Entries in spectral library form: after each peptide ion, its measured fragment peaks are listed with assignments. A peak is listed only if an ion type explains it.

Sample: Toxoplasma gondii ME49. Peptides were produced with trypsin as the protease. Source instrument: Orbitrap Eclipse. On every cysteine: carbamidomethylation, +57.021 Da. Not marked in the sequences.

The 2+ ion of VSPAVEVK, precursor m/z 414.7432
84.0441=9 <imm(E-H2O)>
84.0804=30 <imm(K-NH3)>
129.1017=49 <y1-H2O+>
130.0857=26 <y1-NH3+>
143.1193=4 <int AV-CO>
147.1123=36 <y1+>
157.0966=5 <int SP-CO>
159.1123=51 <a2+>
169.0968=31 <b2-H2O+>
171.1122=6 <int AV>
185.0928=5 <int SP>
187.1073=34 <b2+>
201.1227=4 <int VE-CO>
229.1180=11 <int VE>
246.1812=36 <y2+>
268.1656=24 <int PAV>
300.1555=13 <int AVE>
321.6948=100 <y6++>
328.1889=4 <int VEV>
357.2133=15 <y3-H2O+>
358.1984=29 <y3-NH3+>
375.2236=11 <y3+>
397.2083=63 <int PAVE>
474.2914=29 <y4+>
496.2756=14 <int PAVEV>
545.3292=59 <y5+>
642.3818=63 <y6+>
729.4119=15 <y7+>
ID confidence: almost certain

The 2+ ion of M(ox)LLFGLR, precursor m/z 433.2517
86.0963=53 <imm(L/I)>
104.0525=3 <imm(M)>
112.0869=3 <imm(R-NH3)>
120.0808=34 <imm(F)>
143.1179=5 <int GL-CO>
158.0924=10 <y1-NH3+>
171.1129=5 <int GL>
175.1191=33 <y1+>
197.1288=9 <b2-CH4SO+>
233.1322=66 <a2+>
233.1644=13 <int LF-CO>
261.1270=21 <b2+>
261.1599=5 <int LF>
271.1766=5 <y2-NH3+>
288.2035=6 <y2+>
310.2134=9 <b3-CH4SO+>
318.1815=6 <int LFG>
328.1985=10 <y3-NH3+>
345.2249=32 <y3+>
374.2114=16 <b3+>
401.2533=13 <parent-CH4SO++>
475.2674=11 <y4-NH3+>
492.2932=85 <y4+>
588.3505=5 <y5-NH3+>
605.3770=100 <y5+>
718.4595=22 <y6+>
ID confidence: almost certain

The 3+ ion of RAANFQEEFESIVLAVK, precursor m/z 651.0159
120.0804=100 <imm(F)>
129.1016=12 <y1-H2O+>
147.1127=10 <y1+>
317.2190=10 <y3+>
409.2021=10 <b7++>
413.2265=40 <b4+>
430.3028=14 <y4+>
529.3720=21 <y5+>
532.2999=18 <a5+>
560.2983=32 <b5+>
688.3542=41 <b6+>
729.4882=40 <y7+>
817.3976=38 <b7+>
858.5314=34 <y8+>
946.4401=53 <b8+>
1005.5969=25 <y9+>
1134.6400=16 <y10+>
1263.6748=10 <y11+>
ID confidence: almost certain

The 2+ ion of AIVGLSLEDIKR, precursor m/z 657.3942
157.1333=47 <a2+>
173.1292=5 <int LS-CO>
175.1191=15 <y1+>
185.1284=48 <b2+>
201.1232=4 <int LS>
215.1388=8 <int LE-CO>
243.1344=10 <int LE>
258.1455=5 <int GLS>
270.1819=5 <int IVG>
284.1952=5 <b3+>
303.2151=4 <y2+>
313.2228=9 <a4+>
341.2186=16 <b4+>
416.2981=11 <y3+>
430.7504=7 <y7++>
487.2868=12 <y8++>
515.8015=19 <y9++>
531.3254=12 <y4+>
565.3337=53 <y10++>
660.3683=23 <y5+>
773.4571=17 <y6+>
860.4858=90 <y7+>
973.5722=23 <y8+>
1030.5920=100 <y9+>
1111.6379=5 <y10-H2O+>
1129.6589=61 <y10+>
ID confidence: almost certain

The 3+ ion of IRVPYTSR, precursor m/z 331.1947
86.0965=86 <imm(L/I)>
112.0869=10 <imm(R-NH3)>
136.0758=10 <imm(Y)>
158.0925=28 <y1-NH3+>
175.1192=100 <y1+>
189.0873=4 <int TS>
245.1262=11 <y2-NH3+>
253.1664=45 <b2-NH3+>
262.1513=17 <y2+>
270.1927=53 <b2+>
341.2666=28 <a3+>
345.1885=5 <y3-H2O+>
363.1992=49 <y3+>
369.2612=60 <b3+>
439.7452=4 <y7++>
508.2527=7 <y4-H2O+>
526.2623=12 <y4+>
ID confidence: almost certain

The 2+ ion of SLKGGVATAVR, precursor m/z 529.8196
84.0803=13 <imm(K-NH3)>
86.0958=8 <imm(L/I)>
173.1279=23 <a2+>
175.1186=8 <y1+>
186.1235=2 <int KG>
201.1222=4 <b2+>
242.1870=2 <int LK>
342.2116=2 <int KGGV>
386.2402=4 <b4+>
421.2484=7 <y9-NH3++>
429.2400=3 <y4-NH3+>
429.7616=69 <y9++>
446.2714=7 <y4+>
486.3047=4 <y10++>
517.3096=15 <y5+>
520.8128=3 <parent-H2O++>
542.3322=3 <b6+>
616.3808=3 <y6+>
673.4009=16 <y7+>
730.4202=100 <y8+>
858.5145=29 <y9+>
ID confidence: almost certain